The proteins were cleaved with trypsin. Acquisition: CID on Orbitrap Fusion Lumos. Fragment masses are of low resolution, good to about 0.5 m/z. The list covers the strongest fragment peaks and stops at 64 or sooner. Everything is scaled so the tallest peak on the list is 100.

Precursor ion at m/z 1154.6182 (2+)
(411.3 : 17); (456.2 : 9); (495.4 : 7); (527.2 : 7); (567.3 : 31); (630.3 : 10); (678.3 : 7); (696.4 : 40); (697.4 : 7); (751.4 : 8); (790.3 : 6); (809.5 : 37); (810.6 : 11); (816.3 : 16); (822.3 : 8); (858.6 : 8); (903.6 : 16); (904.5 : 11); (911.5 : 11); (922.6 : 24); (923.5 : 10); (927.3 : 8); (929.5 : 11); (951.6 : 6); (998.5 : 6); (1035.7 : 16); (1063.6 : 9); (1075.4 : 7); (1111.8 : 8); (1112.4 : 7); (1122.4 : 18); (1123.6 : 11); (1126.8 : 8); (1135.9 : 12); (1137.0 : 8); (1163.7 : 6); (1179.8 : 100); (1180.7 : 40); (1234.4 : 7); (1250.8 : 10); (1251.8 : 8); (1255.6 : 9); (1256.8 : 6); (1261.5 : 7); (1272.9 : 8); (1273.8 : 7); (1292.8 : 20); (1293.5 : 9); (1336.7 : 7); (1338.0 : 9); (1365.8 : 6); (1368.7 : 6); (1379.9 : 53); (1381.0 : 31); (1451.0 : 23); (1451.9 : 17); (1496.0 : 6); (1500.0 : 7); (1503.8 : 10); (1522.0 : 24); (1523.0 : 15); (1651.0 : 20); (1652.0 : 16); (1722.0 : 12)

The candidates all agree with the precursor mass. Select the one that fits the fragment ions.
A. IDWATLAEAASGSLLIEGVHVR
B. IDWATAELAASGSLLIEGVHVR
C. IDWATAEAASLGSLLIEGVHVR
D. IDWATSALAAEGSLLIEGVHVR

Select C (IDWATAEAASLGSLLIEGVHVR).

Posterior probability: 99%
Assignments:
411.3 y_3
567.3 y_5
696.4 y_6
809.5 y_7
922.6 y_8
1035.7 y_9
1179.8 y_11
1292.8 y_12
1379.9 y_13
1451.0 y_14
1522.0 y_15
1651.0 y_16
1722.0 y_17
858.6 b_8
929.5 b_9
1500.0 b_15
911.5 b_9-H2O
998.5 b_10-H2O
1255.6 b_13-H2O
1368.7 b_14-H2O
697.4 y_6 M+1
810.6 y_7 M+1
923.5 y_8 M+1
1180.7 y_11 M+1
1256.8 b_13-H2O M+1
1381.0 y_13 M+1
1451.9 y_14 M+1
1523.0 y_15 M+1
1652.0 y_16 M+1